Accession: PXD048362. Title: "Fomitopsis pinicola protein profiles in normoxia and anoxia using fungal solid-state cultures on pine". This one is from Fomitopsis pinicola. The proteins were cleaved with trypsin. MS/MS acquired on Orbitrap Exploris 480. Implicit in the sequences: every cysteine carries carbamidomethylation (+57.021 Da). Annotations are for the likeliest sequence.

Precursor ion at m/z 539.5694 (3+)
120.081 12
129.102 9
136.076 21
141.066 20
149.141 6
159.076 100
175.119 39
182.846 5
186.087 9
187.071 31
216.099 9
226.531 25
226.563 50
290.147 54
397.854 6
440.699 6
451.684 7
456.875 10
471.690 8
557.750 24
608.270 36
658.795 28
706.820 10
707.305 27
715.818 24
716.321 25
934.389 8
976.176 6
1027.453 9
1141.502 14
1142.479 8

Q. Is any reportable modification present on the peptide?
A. No.

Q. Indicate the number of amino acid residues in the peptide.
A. It has 13 residues.

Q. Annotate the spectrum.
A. 175.119 (y1 +R); 290.147 (y2 +D); 557.750 (y8^2); 608.270 (y9^2 +T); 658.795 (y10^2 +T); 715.818 (y11^2 +N); 187.071 (b2 +DA); 934.389 (y7-17); 706.820 (y11-18^2); 707.305 (y11-17^2); 159.076 (a2); 186.087 (AN internal); 216.099 (NT internal); 120.081 (imm(F)); 136.076 (imm(Y)); 716.321 (y11^2 iso1)

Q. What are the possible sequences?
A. DANTTYNFERDDR
Probability: 99%
Also possible: none in contention

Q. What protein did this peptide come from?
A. TauD/TfdA-like domain-containing protein (FOMPIDRAFT_1046262, S8FT35, Fomitopsis schrenkii), residues 167 to 179.

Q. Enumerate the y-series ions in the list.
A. y1, y2, y8, y9, y10 and y11.